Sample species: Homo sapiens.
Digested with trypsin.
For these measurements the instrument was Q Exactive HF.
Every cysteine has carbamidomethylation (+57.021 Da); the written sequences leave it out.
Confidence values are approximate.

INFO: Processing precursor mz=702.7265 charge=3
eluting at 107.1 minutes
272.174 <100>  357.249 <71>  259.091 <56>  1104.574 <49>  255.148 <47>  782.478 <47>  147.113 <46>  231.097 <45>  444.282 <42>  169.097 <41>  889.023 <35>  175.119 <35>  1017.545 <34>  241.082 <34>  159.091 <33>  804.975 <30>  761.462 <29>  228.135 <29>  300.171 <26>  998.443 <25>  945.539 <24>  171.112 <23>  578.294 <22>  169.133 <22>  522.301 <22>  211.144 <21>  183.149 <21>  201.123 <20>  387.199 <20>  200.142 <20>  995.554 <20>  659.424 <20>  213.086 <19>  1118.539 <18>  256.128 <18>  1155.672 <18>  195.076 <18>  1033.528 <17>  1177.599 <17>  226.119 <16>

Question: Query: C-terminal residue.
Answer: Lysine, symbol K.

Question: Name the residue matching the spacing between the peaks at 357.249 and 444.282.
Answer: A gap of 87.033 fits serine (S), residue mass 87.032.

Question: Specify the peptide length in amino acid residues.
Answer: Length: 19 residues.

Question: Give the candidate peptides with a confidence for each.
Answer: EEAPASPLRPLYPQISPLK
Estimated confidence: confident, 99%
Runners-up: none in contention

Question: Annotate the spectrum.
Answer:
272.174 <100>[unknown]  357.249 <71>[y3]  259.091 <56>[b2]  1104.574 <49>[unknown]  255.148 <47>[unknown]  782.478 <47>[y7]  147.113 <46>[y1]  231.097 <45>[a2]  444.282 <42>[y4]  169.097 <41>[unknown]  889.023 <35>[y16++]  175.119 <35>[unknown]  1017.545 <34>[unknown]  241.082 <34>[b2-H2O]  159.091 <33>[unknown]  804.975 <30>[y14++]  761.462 <29>[y13++]  228.135 <29>[unknown]  300.171 <26>[unknown]  998.443 <25>[unknown]  945.539 <24>[y8]  171.112 <23>[unknown]  578.294 <22>[unknown]  169.133 <22>[unknown]  522.301 <22>[unknown]  211.144 <21>[unknown]  183.149 <21>[unknown]  201.123 <20>[unknown]  387.199 <20>[unknown]  200.142 <20>[unknown]  995.554 <20>[unknown]  659.424 <20>[unknown]  213.086 <19>[unknown]  1118.539 <18>[unknown]  256.128 <18>[internal PAS]  1155.672 <18>[y10]  195.076 <18>[unknown]  1033.528 <17>[unknown]  1177.599 <17>[unknown]  226.119 <16>[unknown]

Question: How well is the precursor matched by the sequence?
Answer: Taking 702.7246 as the calculated m/z, the error equals +2.6 ppm.

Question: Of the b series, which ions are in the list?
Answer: b2.

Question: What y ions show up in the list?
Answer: y1, y3, y4, y7, y8, y10, y13, y14 and y16.